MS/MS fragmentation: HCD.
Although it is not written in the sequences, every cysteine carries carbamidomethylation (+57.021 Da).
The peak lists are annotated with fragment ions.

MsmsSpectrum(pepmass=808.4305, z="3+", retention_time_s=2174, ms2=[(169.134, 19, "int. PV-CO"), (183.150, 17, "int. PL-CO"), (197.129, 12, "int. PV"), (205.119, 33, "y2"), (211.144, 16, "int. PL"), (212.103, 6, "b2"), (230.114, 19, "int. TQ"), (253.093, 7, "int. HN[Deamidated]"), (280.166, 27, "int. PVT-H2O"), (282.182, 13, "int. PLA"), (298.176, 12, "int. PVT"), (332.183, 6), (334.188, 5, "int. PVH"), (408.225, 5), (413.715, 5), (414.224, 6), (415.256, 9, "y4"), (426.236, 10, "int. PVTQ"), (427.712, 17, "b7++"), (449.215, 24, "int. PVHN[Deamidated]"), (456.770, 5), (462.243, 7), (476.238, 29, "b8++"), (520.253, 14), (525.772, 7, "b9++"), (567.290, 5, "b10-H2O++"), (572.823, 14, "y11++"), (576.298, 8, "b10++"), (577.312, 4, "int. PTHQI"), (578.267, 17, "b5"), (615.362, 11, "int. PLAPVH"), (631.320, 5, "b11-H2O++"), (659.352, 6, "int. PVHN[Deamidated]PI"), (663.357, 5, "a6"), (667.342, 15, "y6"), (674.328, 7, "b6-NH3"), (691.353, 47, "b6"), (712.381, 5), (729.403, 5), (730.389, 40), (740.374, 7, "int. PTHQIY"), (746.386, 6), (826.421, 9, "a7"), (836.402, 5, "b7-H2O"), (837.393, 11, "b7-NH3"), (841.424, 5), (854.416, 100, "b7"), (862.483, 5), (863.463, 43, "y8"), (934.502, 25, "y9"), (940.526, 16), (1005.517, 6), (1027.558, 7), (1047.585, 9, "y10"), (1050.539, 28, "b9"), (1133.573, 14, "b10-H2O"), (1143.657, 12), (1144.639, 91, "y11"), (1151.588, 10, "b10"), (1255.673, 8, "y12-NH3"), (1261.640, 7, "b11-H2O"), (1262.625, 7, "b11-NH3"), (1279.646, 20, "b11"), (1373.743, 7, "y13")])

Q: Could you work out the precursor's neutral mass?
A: Neutral mass: 2422.270 Da; formula: (m/z − 1.00728) × 3.

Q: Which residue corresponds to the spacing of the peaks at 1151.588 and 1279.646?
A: The spacing of 128.058 matches glutamine (Q), whose residue mass is 128.059.

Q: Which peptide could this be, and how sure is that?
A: NPTHQIYPVTQPLAPVHN[Deamidated]PISV [0.99]

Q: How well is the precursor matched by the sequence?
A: The deviation from the calculated m/z of 808.4288 is +2.1 ppm.

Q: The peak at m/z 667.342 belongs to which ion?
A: The identity of the m/z 667.342 peak is y6: the last 6 residues (HNPISV), charge 1+.

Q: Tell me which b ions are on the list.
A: b2, b5, b6, b7, b8, b9, b10 and b11.